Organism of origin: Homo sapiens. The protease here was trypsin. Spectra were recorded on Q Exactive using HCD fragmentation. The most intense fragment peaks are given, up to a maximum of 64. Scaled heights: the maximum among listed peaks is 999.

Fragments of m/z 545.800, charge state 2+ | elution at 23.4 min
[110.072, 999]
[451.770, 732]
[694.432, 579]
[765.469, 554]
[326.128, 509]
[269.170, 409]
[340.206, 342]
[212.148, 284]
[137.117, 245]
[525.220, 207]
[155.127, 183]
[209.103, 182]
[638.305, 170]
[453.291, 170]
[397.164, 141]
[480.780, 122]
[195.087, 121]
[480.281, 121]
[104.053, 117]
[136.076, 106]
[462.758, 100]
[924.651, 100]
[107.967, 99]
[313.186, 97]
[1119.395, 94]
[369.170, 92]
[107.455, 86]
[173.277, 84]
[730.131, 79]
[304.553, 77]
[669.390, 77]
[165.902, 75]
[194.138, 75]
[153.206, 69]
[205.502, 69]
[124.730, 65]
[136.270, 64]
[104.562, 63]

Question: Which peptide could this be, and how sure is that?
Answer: MGHAGAIIAGGK[Label:13C(6)15N(2)] (confidence 99%)

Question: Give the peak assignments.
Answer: 104.053 immonium M, 110.072 immonium H, 137.117 y1-H2O, 155.127 y1, 194.138 y2-H2O, 195.087 GH internal, 209.103 HA internal, 212.148 y2, 269.170 y3, 313.186 AGAI internal, 326.128 b3, 340.206 y4, 369.170 a4, 397.164 b4, 451.770 y10 2+, 453.291 y5, 480.281 y11 2+, 480.780 y11 2+ iso1, 525.220 b6, 638.305 b7, 694.432 y8, 765.469 y9

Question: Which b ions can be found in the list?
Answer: b3, b4, b6 and b7.